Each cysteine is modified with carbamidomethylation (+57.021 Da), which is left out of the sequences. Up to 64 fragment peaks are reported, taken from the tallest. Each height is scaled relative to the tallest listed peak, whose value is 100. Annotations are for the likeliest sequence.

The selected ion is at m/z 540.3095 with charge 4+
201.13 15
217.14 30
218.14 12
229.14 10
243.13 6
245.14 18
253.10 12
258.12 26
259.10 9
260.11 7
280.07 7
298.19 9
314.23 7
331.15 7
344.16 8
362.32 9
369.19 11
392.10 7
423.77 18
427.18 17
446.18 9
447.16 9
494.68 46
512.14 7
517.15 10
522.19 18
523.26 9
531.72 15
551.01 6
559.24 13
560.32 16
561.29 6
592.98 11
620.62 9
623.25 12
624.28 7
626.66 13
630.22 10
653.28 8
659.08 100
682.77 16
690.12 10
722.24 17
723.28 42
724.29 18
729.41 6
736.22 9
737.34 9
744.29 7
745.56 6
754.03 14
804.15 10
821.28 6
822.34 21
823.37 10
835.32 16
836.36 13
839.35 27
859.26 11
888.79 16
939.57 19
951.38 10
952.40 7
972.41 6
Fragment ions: 517.15 y4, 630.22 y5 +I, 744.29 y6 +N, 859.26 y7 +D, 972.41 y8 +L, 551.01 y9++ +K, 690.12 y11++ +YD, 754.03 y12++ +K, 839.35 y14++ +AV, 888.79 y15++ +V, 592.98 y15+++, 626.66 y16+++ +T, 659.08 y17+++ +P, 243.13 y2-NH3
ID: IAPTVAVKYDKLDNIEQLK - confident
Elemental formula: C98H164N24O30
Calculated mass: 2157.2045 Da
Precursor error: +2.0 ppm
Explained intensity: 27%
Bonds covered: 12 of 18
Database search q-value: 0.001
Protein: Iron(3+)-hydroxamate-binding protein FhuD (fhuD, P37580)
Protein positions: 135-153
Observed mass: 2157.209 Da

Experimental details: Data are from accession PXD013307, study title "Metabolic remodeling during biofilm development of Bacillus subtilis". Source species: Bacillus subtilis subsp. subtilis NCIB 3610 = ATCC 6051 = DSM 10. Experimental condition: strain: NCIB 3610; material: pellicle biofilm cells; time: 32 h. Enzyme: trypsin. Fragmented using HCD. Fragment tolerance: 0.5 m/z.